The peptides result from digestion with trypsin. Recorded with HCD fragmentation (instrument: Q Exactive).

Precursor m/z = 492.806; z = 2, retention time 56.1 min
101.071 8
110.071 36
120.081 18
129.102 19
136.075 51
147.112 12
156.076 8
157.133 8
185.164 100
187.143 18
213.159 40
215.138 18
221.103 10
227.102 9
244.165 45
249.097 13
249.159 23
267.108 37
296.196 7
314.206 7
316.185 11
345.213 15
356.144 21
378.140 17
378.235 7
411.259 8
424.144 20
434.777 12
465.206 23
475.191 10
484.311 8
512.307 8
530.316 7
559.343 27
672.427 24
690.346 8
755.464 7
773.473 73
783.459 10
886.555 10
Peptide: IAQVLAELK (highly likely)
Elemental formula: C45H81N11O13; Theoretical neutral mass: 983.6015 Da; Intensity explained: 10%; Residues whose order the peaks leave open: I1-Q3, V4-L8
Ion assignments: 147.112 is y1; 672.427 is y6; 129.102 is y1-H2O; 783.459 is y7-NH3; 157.133 is a2; 101.071 is Q immonium